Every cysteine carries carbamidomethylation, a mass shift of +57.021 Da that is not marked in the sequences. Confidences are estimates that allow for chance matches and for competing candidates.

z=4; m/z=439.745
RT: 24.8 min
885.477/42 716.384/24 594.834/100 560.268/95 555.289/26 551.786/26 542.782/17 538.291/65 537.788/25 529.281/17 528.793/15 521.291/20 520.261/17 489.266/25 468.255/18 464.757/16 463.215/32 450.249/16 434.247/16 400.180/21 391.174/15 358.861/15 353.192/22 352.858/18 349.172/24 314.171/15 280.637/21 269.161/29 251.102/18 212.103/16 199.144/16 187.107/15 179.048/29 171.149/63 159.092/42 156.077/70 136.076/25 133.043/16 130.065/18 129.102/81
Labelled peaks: 129.102 (y1-H2O), 171.149 (a2), 199.144 (b2), 280.637 (y5^2), 314.171 (b3), 349.172 (y3), 463.215 (y4), 542.782 (y11-NH3^2), 560.268 (y5)
Candidate peptides:
1. VVDVKNGKGSVLPNSDK (high)
Chemical formula: C75H130N22O26
Calculated monoisotopic mass: 1754.9527 Da
Intensity explained: 30%
Bonds covered: 5 of 16
Source protein: Sterol carrier protein 2 (SCP2, P22307)
Location: 475-491
Order not fixed by the main ion series: V4-L12, S15-K17

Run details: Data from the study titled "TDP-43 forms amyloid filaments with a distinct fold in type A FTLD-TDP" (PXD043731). Sampled organism(s): Homo sapiens. For digestion, chymotrypsin was used. The mass spectrometer used was Orbitrap Eclipse, with HCD as the fragmentation method.